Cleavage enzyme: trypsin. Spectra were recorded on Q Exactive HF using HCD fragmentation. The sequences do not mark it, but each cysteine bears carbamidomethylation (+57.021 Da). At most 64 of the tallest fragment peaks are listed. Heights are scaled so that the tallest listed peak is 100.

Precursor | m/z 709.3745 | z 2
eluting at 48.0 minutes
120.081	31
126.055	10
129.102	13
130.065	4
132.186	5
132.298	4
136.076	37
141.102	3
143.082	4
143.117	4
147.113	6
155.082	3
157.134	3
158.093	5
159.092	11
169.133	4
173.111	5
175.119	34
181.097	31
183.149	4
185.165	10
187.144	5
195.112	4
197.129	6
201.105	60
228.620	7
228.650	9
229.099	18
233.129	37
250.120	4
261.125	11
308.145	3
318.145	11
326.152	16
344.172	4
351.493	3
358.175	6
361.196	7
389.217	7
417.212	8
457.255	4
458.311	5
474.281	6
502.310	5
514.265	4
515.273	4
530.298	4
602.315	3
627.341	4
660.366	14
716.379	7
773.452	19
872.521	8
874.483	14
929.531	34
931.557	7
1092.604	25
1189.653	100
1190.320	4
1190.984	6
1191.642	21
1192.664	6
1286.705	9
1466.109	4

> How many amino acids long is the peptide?
Peptide length = 11 residues.

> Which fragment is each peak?
y1 at 175.119, y2 at 361.196, y3 at 474.281, y4 at 660.366, y5 at 773.452, y6 at 872.521, y7 at 929.531, y8 at 1092.604, y9 at 1189.653, y10 at 1286.705, b2 at 229.099, b3 at 326.152, y1-17 at 158.093, y2-17 at 344.172, y3-17 at 457.255, b3-18 at 308.145, a2 at 201.105, int PP at 195.112, int PY-28 at 233.129, int PY at 261.125, int PYG at 318.145, int PPY at 358.175, int PYGV at 417.212, int PPYGV at 514.265, int PYGVL at 530.298, int PYGVLW at 716.379, imm. Y at 136.076, imm. W at 159.092

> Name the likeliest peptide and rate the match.
MPPYGVLWLWR 99%

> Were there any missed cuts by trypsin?
It has none.

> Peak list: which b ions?
b2 and b3.

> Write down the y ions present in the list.
y1, y2, y3, y4, y5, y6, y7, y8, y9 and y10.

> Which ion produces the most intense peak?
m/z 1189.653 is identified as y9, representing the last 9 residues (PYGVLWLWR), charge 1+.